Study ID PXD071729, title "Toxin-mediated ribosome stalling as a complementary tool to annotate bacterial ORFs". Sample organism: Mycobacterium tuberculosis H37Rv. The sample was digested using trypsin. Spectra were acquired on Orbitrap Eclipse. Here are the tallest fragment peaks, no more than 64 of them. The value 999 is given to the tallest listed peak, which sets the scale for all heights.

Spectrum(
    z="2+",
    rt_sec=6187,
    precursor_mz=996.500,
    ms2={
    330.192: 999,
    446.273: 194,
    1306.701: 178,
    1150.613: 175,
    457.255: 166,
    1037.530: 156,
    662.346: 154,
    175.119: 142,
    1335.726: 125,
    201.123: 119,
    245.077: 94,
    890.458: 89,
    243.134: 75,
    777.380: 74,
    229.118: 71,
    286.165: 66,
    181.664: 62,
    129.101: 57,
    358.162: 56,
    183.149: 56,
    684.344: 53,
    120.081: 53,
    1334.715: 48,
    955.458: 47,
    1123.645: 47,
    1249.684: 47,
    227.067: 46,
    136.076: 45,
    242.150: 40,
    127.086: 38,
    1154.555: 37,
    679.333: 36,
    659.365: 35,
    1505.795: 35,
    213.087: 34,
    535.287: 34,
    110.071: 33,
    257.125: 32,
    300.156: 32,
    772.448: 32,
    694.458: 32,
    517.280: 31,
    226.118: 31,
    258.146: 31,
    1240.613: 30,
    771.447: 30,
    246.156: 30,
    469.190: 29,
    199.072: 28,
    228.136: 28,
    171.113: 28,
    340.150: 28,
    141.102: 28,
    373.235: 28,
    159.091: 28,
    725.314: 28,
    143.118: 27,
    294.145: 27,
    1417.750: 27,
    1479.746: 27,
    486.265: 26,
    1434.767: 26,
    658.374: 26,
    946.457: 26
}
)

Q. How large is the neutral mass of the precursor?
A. 1990.985 Da, the result of (m/z minus 1.00728) times 2.

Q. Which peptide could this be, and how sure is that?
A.
  EDLEAQGVIFLDTDTGLR (0.99)

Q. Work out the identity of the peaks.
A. 120.08 imm(F) | 175.12 y1 | 227.07 b2-H2O | 245.08 b2 | 257.13 AQG internal | 340.15 b3-H2O | 358.16 b3 | 446.27 y4 | 469.19 b4-H2O | 662.35 y6 | 725.31 b7-H2O | 777.38 y7 | 890.46 y8 | 1037.53 y9 | 1150.61 y10 | 1249.68 y11 | 1306.70 y12 | 1417.75 y13-NH3 | 1434.77 y13 | 1505.80 y14

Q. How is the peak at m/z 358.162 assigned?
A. The ion observed at m/z 358.162 is b3. It represents the first 3 residues (EDL), charge 1+.